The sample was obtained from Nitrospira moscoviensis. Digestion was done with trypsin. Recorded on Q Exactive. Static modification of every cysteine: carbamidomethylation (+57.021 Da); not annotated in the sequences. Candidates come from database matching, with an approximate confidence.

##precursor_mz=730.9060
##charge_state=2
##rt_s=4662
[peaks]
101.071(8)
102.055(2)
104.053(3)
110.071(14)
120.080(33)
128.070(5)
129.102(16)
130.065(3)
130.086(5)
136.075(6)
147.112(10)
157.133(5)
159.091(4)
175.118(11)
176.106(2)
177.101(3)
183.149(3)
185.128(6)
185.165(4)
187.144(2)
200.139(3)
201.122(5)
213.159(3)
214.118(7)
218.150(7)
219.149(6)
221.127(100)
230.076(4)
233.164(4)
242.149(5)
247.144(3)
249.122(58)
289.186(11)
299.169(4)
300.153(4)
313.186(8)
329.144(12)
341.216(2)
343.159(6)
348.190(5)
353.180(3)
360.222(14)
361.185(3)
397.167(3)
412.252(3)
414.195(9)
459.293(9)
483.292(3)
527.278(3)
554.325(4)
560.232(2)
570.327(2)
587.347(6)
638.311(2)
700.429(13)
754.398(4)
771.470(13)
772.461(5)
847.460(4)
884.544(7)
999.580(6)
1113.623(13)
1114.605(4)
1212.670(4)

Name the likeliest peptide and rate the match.
TFVNDLALQVAAAK, 0.99

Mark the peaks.
| m/z | ion |
|---|---|
| 101.071 | immonium Q |
| 120.080 | immonium F |
| 129.102 | y1-H2O |
| 130.086 | y1-NH3 |
| 147.112 | y1 |
| 157.133 | int(LA-CO) |
| 185.128 | int(LA) |
| 200.139 | y2-H2O |
| 201.122 | y2-NH3 |
| 214.118 | int(VN) |
| 218.150 | y2 |
| 219.149 | int(FV-CO) |
| 221.127 | a2 |
| 230.076 | int(ND) |
| 242.149 | int(LQ) |
| 247.144 | int(FV) |
| 249.122 | b2 |
| 289.186 | y3 |
| 299.169 | int(QVA) |
| 300.153 | int(DLA) |
| 313.186 | int(ALQ) |
| 329.144 | int(VND) |
| 341.216 | int(LQV) |
| 343.159 | int(NDL) |
| 348.190 | b3 |
| 360.222 | y4 |
| 361.185 | int(FVN) |
| 412.252 | int(ALQV) |
| 414.195 | int(NDLA) |
| 459.293 | y5 |
| 560.232 | b5-NH3 |
| 570.327 | y6-NH3 |
| 587.347 | y6 |
| 700.429 | y7 |
| 771.470 | y8 |
| 884.544 | y9 |
| 999.580 | y10 |
| 1113.623 | y11 |

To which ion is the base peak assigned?
m/z 221.127 is assigned as a2, that is, the first 2 residues (TF), charge 1+, minus CO.